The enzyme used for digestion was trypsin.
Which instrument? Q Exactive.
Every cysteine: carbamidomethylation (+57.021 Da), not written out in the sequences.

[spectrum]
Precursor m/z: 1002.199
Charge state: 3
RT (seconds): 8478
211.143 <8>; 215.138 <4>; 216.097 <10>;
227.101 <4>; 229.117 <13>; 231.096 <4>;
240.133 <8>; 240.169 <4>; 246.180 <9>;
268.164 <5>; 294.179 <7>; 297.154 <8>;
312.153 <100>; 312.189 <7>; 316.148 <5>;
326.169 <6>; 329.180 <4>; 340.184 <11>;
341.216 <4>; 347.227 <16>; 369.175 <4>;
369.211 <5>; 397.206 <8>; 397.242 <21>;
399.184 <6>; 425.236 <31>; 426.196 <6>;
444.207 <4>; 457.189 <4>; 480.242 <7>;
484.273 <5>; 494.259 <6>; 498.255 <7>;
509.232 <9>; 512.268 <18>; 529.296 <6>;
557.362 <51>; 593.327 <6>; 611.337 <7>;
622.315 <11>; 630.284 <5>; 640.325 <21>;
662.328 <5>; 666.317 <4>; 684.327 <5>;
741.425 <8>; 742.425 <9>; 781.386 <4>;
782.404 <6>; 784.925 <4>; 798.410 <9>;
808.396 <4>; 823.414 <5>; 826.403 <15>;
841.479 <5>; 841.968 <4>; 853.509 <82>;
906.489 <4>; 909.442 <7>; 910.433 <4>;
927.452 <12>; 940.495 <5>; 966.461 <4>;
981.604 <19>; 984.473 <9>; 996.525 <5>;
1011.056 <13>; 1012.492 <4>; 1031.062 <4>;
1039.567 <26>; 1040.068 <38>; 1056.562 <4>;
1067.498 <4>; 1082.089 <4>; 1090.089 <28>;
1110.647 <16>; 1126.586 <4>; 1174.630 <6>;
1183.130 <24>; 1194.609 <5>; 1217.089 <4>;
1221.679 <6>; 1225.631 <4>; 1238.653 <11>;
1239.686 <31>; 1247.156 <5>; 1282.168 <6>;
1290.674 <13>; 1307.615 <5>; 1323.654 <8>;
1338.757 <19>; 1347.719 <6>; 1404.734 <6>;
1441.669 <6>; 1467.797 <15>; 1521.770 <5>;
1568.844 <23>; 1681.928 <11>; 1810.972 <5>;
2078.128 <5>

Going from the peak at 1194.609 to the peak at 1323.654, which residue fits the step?
Taking the difference yields 129.045, in agreement with glutamate (E), residue mass 129.043.

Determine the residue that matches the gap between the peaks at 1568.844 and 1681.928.
The gap comes to 113.084. The residue that fits is leucine or isoleucine (L/I), residue mass 113.084.

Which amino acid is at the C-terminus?
Lysine, i.e. K.

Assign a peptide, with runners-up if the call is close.
PVDLSQWTGPLELTEVEEKPAQPLTVK, probability 0.99

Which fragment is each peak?
211.143 internal-PL, 215.138 internal-LT, 216.097 internal-SQ, 229.117 internal-DL, 231.096 internal-TE, 246.180 y_2, 268.164 internal-GPL, 294.179 internal-PLT-H2O, 297.154 internal-PAQ, 312.153 b_3, 312.189 internal-PLT, 316.148 internal-DLS, 329.180 internal-LSQ, 340.184 internal-PLE, 347.227 y_3, 369.211 internal-TGPL, 397.206 internal-GPLE, 397.242 a_4, 425.236 b_4, 444.207 internal-DLSQ, 484.273 a_5, 494.259 b_5-H2O, 512.268 b_5, 557.362 y_5, 611.337 y_11-H2O++, 622.315 b_6-H2O, 640.325 b_6, 784.925 y_14++, 798.410 a_7, 808.396 b_7-H2O, 826.403 b_7, 853.509 y_8, 909.442 b_8-H2O, 910.433 b_8-NH3, 927.452 b_8, 966.461 b_9-H2O, 981.604 y_9, 984.473 b_9, 996.525 precursor-NH3+++, 1011.056 y_18++, 1031.062 y_19-NH3++, 1039.567 y_19++, 1040.068 y_19++ isotope, 1090.089 y_20++, 1110.647 y_10, 1183.130 y_21++, 1194.609 b_11, 1221.679 y_11-H2O, 1238.653 y_22-NH3++, 1239.686 y_11, 1247.156 y_22++, 1282.168 y_23-NH3++, 1290.674 y_23++, 1323.654 b_12, 1338.757 y_12, 1404.734 y_25++, 1467.797 y_13, 1568.844 y_14, 1681.928 y_15, 1810.972 y_16, 2078.128 y_19

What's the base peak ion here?
The identity of the m/z 312.153 peak is b_3: the first 3 residues (PVD), charge 1+.

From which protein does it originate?
Phosphatidylethanolamine binding protein 1 (pebp1, A0A671XG20), residues 2 to 28.